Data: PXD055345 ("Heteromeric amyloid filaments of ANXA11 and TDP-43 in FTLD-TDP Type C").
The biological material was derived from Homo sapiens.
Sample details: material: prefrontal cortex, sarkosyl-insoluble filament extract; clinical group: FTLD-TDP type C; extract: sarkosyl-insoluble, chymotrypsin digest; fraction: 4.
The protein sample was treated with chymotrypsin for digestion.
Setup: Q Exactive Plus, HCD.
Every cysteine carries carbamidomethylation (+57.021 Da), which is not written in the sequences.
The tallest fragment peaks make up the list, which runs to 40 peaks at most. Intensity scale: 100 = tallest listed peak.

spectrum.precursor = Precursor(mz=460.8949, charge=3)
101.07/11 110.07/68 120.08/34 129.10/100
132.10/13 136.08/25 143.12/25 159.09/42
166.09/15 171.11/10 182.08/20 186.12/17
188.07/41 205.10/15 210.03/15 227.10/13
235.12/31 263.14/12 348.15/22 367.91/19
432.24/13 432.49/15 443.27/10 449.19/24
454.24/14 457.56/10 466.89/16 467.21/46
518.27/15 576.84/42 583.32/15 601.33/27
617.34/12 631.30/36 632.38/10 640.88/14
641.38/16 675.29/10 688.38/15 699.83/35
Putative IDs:
* HPMTPEAVKANW (0.99)
Mods: none
Calculated mass: 1379.6656 Da
Mass error: -2.0 ppm
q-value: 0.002
Taxon: Homo sapiens
Termini: one end was not made by the enzyme
Stretches of unproven order: H1-P2, M3-T4, P5-E6, K9-N11
Explained peaks: 110.07: immonium H; 159.09: immonium W; 205.10: y1; 235.12: b2; 348.15: b3-H2O; 449.19: b4-H2O; 467.21: b4; 518.27: y4; 617.34: y5; 675.29: b6-H2O; 688.38: y6